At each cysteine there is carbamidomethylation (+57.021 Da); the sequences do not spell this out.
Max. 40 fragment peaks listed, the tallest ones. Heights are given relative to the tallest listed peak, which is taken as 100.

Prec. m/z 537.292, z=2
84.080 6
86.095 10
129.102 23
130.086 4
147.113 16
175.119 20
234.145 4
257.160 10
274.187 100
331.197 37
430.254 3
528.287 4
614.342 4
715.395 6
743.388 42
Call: RAMALAEPSK
Probability correct: 0.99
Modifications: none; Formula: C45H80N14O14S; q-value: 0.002; Stretches of unproven order: R1-M3, A4-A6
Fragment matches: 84.080 Imm-K-NH3, 86.095 Imm-L/I, 129.102 y1-H2O, 130.086 y1-NH3, 147.113 y1, 234.145 y2, 331.197 y3, 528.287 precursor-H2O++, 614.342 b6, 715.395 y7, 743.388 b7

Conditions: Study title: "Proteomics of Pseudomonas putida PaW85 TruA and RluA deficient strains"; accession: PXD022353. Species: Pseudomonas putida KT2440. Sample details: strain: PaW85 (KT2440 isogenic); material: whole cells; genotype: wild type; medium: M9 glucose + casamino acids; time: mid-log phase. Protease: trypsin. MS/MS acquired on LTQ Orbitrap XL.